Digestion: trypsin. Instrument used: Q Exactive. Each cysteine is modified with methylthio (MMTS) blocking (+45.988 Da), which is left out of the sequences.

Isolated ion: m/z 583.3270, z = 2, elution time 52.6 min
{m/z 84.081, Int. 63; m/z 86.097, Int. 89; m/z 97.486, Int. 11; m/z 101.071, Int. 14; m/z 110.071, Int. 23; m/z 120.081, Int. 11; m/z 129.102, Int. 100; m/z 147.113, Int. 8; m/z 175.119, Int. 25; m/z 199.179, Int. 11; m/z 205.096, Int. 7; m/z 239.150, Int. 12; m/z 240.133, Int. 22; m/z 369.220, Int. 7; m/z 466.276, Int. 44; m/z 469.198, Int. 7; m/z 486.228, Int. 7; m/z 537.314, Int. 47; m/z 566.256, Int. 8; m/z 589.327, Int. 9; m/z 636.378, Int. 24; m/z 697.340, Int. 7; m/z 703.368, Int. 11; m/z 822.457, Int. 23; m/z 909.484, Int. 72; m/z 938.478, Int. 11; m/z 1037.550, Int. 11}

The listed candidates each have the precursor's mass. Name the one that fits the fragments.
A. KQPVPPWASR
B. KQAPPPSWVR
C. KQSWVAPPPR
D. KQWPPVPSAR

Option C, KQSWVAPPPR. The b and y ions that match come to 3 for A, 3 for B, 8 for C and 3 for D.

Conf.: near certain, 99%
Matched peaks: y1 = 175.119 | y3 = 369.220 | y4 = 466.276 | y5 = 537.314 | y6 = 636.378 | y7 = 822.457 | y8 = 909.484 | y9 = 1037.550 | b2-H2O = 239.150 | b2-NH3 = 240.133 | imm. K-NH3 = 84.081 | imm. Q = 101.071